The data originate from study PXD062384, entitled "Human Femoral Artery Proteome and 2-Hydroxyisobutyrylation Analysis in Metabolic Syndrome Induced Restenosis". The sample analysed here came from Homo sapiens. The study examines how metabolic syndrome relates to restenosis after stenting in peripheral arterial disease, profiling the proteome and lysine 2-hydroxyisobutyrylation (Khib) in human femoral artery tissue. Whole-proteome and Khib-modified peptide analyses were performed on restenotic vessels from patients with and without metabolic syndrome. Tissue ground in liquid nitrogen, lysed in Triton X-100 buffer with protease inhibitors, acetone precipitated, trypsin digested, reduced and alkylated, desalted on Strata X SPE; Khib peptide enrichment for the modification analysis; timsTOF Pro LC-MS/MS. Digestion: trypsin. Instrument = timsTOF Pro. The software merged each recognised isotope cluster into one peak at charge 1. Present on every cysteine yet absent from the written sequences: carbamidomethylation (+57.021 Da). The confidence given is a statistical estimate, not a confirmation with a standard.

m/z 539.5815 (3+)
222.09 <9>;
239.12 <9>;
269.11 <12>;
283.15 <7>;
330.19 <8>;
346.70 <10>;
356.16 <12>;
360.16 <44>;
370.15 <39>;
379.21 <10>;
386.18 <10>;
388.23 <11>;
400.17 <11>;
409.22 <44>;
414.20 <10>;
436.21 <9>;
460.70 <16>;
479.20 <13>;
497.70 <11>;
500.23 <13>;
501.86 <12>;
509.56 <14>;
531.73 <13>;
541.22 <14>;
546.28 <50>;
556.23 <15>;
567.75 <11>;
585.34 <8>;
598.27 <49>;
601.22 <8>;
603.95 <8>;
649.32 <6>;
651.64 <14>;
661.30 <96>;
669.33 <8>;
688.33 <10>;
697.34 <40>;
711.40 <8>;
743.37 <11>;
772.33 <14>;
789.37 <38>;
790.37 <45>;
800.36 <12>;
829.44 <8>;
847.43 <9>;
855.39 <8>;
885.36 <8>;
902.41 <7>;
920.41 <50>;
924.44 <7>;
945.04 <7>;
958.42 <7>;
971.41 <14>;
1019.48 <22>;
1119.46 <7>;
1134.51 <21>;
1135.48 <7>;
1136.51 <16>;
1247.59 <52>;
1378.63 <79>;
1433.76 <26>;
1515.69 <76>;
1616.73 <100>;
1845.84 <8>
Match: THMLDVMQDHFSR
Probability: 99%
Not ruled out: none in contention
Modifications: none
Theoretical neutral mass: 1615.7235 Da
Bond coverage: 10 of 12
Species: Homo sapiens
Neutral mass: 1615.723 Da
Residues whose order the peaks leave open: F11-R13
Ions assigned: 409.22 (y3 +FSR), 546.28 (y4 +H), 661.30 (y5 +D), 789.37 (y6 +Q), 920.41 (y7 +M), 460.70 (y7^2), 1019.48 (y8 +V), 1134.51 (y9 +D), 567.75 (y9^2), 1247.59 (y10 +L), 1378.63 (y11 +M), 1515.69 (y12 +H), 239.12 (b2 +TH), 370.15 (b3 +M), 598.27 (b5 +LD), 697.34 (b6 +V), 772.33 (y6-17), 386.18 (y6-18^2), 902.41 (y7-18), 1616.73 (parent), 269.11 (internal HM), 360.16 (internal MLD)